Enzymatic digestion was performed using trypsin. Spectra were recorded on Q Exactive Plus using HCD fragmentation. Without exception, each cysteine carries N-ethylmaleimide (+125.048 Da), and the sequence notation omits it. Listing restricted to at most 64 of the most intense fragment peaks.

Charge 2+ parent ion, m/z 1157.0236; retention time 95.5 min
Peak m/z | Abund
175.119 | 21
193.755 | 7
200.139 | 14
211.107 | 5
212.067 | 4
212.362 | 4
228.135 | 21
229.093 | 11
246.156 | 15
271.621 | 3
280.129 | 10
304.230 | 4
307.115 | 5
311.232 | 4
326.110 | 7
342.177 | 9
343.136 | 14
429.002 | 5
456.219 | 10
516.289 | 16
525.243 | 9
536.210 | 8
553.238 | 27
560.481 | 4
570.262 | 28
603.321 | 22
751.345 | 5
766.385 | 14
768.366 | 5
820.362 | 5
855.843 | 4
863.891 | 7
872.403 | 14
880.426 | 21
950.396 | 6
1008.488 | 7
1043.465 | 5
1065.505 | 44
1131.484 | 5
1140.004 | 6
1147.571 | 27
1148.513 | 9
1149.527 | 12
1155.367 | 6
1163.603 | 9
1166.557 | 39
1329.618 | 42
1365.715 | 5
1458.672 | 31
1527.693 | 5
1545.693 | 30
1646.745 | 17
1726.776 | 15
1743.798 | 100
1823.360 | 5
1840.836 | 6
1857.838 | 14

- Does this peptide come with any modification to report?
  Nope.

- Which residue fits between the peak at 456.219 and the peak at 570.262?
  Difference 114.043, in line with asparagine (N) (residue mass 114.043).

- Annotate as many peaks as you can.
  175.119 y1, 246.156 y2, 516.289 y5, 603.321 y6, 766.385 y7, 880.426 y8, 1008.488 y9, 1065.505 y10, 1166.557 y11, 1329.618 y12, 1458.672 y13, 1545.693 y14, 1646.745 y15, 1743.798 y16, 872.403 y16^2, 1857.838 y17, 1043.465 y19^2, 228.135 b2, 342.177 b3, 456.219 b4, 570.262 b5, 768.366 b7, 1149.527 y11-NH3, 1527.693 y14-H2O, 1726.776 y16-NH3, 863.891 y16-NH3^2, 211.107 b2-NH3, 553.238 b5-NH3, 751.345 b7-NH3, 200.139 a2, 1148.513 prec-NH3^2, 229.093 NN internal, 343.136 NNN internal

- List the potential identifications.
  NLNNNPTSEYTGQNYSGNVAR, 0.99

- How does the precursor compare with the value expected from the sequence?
  theoretical_mz=1157.0282; error=-3.9 ppm.

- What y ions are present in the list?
  y1, y2, y5, y6, y7, y8, y9, y10, y11, y12, y13, y14, y15, y16, y17 and y19.